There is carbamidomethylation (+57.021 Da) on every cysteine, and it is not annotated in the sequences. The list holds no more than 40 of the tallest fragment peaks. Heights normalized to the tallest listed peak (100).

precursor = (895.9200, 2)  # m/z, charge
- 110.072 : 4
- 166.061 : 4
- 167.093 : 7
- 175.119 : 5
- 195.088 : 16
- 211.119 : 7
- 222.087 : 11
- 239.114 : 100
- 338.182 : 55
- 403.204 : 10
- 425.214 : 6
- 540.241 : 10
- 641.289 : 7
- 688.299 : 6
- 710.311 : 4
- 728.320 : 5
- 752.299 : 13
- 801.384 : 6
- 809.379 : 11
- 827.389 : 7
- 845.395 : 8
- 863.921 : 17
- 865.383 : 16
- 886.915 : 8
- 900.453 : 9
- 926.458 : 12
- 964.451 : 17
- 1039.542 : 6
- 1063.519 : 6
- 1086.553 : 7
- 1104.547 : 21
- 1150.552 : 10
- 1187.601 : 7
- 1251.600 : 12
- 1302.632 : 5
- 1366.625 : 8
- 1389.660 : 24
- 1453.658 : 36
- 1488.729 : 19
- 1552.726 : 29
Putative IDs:
1. THVSDTSVVLSM(ox)DNNR | firm, 99%
Formula: C71H119N23O29S
Error: -0.6 ppm
Backbone bonds with an ion: 12 of 15
Measured neutral mass: 1789.825 Da
Peak identities: 110.072 -> imm H | 175.119 -> y1 | 211.119 -> a2 | 239.114 -> b2 | 338.182 -> b3 | 403.204 -> y3 | 425.214 -> b4 | 540.241 -> b5 | 641.289 -> b6 | 688.299 -> y6-CH4SO | 710.311 -> b7-H2O | 728.320 -> b7 | 752.299 -> y6 | 801.384 -> y7-CH4SO | 809.379 -> b8-H2O | 827.389 -> b8 | 845.395 -> y15(2+) | 863.921 -> parent-CH4SO(2+) | 865.383 -> y7 | 886.915 -> parent-H2O(2+) | 900.453 -> y8-CH4SO | 926.458 -> b9 | 964.451 -> y8 | 1039.542 -> b10 | 1063.519 -> y9 | 1086.553 -> y10-CH4SO | 1150.552 -> y10 | 1187.601 -> y11-CH4SO | 1251.600 -> y11 | 1302.632 -> y12-CH4SO | 1366.625 -> y12 | 1389.660 -> y13-CH4SO | 1453.658 -> y13 | 1488.729 -> y14-CH4SO | 1552.726 -> y14

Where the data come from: Organism of origin: Homo sapiens. Experimental condition: material: saliva; clinical group: healthy; fraction: 8. Fragmented by HCD.